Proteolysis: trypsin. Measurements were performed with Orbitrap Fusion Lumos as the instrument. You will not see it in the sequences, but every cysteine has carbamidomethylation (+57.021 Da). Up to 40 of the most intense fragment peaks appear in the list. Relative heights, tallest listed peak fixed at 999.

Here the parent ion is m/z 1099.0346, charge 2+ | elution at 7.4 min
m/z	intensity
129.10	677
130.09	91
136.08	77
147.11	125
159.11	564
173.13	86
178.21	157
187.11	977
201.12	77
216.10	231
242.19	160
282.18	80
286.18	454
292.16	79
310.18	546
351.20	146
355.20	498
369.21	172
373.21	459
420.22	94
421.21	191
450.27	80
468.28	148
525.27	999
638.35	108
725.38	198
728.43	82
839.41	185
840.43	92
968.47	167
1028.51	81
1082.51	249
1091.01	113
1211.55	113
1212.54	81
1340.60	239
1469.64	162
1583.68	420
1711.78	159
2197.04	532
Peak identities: y1 147.11 | y2 310.18 | y4 525.27 | y5 638.35 | y6 725.38 | y7 839.41 | y8 968.47 | y9 1082.51 | y10 1211.55 | y11 1340.60 | y12 1469.64 | y13 1583.68 | y14 1711.78 | b2 187.11 | b3 286.18 | b4 373.21 | b7 728.43 | y1-18 129.10 | y1-17 130.09 | y2-18 292.16 | y3-18 420.22 | y3-17 421.21 | b4-18 355.20 | b5-18 468.28 | a2 159.11 | internal-SL-28 173.13 | internal-SL 201.12 | internal-SQ 216.10 | internal-LK 242.19 | imm Y 136.08
Best candidate: SVVSLKNEEENENSISQYK, near certain, 99%
Modifications: none; Molecular formula: C92H149N25O37; Bond coverage: 16 of 18; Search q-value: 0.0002; Precursor neutral mass: 2196.055 Da; Stretches of unproven order: S1-V2, S16-Q17